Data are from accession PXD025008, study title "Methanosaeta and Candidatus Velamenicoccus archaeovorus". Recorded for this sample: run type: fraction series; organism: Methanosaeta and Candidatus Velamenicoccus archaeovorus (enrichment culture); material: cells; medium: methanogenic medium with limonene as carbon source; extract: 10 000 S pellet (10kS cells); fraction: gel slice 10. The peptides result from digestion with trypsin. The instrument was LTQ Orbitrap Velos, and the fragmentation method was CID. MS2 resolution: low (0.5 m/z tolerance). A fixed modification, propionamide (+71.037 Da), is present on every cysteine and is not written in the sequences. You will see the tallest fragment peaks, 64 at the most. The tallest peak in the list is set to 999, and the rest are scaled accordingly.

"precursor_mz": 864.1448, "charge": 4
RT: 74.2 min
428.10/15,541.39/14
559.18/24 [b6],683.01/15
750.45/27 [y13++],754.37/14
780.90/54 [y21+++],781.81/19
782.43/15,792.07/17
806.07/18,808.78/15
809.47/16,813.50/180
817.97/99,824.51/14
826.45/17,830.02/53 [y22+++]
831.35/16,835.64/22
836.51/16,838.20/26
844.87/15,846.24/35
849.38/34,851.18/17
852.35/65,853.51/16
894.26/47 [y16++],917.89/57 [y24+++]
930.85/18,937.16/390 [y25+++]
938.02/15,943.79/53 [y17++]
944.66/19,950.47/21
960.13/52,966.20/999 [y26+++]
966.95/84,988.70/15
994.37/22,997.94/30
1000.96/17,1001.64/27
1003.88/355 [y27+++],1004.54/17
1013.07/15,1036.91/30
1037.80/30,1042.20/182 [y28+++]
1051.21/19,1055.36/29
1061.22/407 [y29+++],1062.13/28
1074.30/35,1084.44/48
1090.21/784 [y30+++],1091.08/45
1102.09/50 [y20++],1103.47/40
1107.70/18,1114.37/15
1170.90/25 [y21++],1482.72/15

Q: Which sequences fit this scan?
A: {"DASGDISGYTFHMADVATDNYDREFSLGLASK": "almost certain, 99%"}

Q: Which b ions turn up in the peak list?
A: b6.

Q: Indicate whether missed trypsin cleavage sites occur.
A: Cleavage did not occur after R23; the total is 1.

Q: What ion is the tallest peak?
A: At m/z 966.20: y26+++, corresponding to the last 26 residues (SGYTFHMADVATDNYDREFSLGLASK), charge 3+.